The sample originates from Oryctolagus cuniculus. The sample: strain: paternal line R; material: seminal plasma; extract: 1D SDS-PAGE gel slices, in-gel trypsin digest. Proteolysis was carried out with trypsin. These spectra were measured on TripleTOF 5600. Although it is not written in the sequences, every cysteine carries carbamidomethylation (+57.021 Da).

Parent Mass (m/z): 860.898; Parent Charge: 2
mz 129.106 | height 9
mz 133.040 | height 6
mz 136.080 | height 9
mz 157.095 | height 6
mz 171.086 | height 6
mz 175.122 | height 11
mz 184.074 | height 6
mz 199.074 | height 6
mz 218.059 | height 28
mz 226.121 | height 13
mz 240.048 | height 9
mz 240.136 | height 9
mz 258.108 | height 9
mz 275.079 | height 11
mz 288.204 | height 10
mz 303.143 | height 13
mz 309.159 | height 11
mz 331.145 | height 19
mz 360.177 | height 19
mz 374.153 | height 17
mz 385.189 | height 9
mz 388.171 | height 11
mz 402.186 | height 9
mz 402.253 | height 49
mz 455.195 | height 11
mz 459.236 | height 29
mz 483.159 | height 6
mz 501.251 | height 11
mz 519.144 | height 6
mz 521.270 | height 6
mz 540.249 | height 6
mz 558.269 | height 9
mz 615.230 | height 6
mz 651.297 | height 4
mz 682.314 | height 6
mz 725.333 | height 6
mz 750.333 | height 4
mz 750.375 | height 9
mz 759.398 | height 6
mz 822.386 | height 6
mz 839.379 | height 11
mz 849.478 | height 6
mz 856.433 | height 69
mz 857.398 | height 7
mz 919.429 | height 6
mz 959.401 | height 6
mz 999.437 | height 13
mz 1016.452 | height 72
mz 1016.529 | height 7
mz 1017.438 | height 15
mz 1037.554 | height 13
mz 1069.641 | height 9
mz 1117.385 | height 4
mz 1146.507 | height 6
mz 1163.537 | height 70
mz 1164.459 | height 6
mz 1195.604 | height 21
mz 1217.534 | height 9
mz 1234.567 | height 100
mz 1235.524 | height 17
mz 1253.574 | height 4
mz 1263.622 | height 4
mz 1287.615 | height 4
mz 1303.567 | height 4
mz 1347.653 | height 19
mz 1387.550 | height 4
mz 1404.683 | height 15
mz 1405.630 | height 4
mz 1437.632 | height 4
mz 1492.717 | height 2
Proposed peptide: VGCGIAFCPNQDNLR - very strong
Share of listed intensity explained: 55%
Cleavages seen: 10 of 14
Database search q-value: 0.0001
Source protein: Cysteine rich secretory protein 2 (CRISP2, G1TFA5)
Neutral mass: 1719.781 Da
Residues whose order the peaks leave open: V1-G2, P9-D12
Assigned peaks:
| m/z | ion |
|---|---|
| 175.122 | y1 |
| 288.204 | y2 |
| 402.253 | y3 |
| 856.433 | y7 |
| 1016.452 | y8 |
| 1163.537 | y9 |
| 1234.567 | y10 |
| 1347.653 | y11 |
| 1404.683 | y12 |
| 157.095 | b2 |
| 374.153 | b4 |
| 558.269 | b6 |
| 999.437 | y8-NH3 |
| 1146.507 | y9-NH3 |
| 1217.534 | y10-NH3 |
| 218.059 | internal GC |
| 331.145 | internal CGI |
| 455.195 | internal PNQD |